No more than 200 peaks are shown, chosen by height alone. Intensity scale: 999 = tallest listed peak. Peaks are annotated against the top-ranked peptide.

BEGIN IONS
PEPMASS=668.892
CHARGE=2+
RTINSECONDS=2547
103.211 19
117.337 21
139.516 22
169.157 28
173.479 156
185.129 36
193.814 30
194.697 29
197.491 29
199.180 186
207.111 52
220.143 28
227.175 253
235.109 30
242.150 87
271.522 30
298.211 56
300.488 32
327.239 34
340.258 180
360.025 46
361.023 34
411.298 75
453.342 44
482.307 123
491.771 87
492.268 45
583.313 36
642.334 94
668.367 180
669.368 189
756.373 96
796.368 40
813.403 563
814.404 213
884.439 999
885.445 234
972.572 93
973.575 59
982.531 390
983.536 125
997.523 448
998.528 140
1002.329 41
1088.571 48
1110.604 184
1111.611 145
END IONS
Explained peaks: y4+ at 482.307 | y5+ at 642.334 | y6+ at 756.373 | y7+ at 813.403 | y8+ at 884.439 | y9+ at 997.523 | y10+ at 1110.604 | b2+ at 227.175 | b3+ at 340.258 | b4+ at 453.342 | y7-NH3+ at 796.368 | a2+ at 199.180 | int IA at 185.129 | int IAG at 242.150 | int IIA at 298.211 | int IIIA at 411.298 | y7+ 13C at 814.404 | y8+ 13C at 885.445 | y9+ 13C at 998.528 | y10+ 13C at 1111.611
Sequences that fit:
- LIIIAGNC[+57.0215]PPLR	0.99
Formula: C60H105N17O15S
Monoisotopic mass: 1335.7697 Da
Matched intensity: 69%
Backbone bonds with an ion: 7 of 11
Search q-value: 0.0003
Neutral mass: 1335.769 Da
Order taken from the database: P9-R12

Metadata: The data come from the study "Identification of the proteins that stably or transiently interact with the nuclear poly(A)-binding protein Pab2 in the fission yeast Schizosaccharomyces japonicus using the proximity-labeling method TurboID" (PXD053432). This one is from Schizosaccharomyces japonicus. Protein digestion was performed with trypsin. Instrument: Orbitrap Fusion; fragmentation: HCD.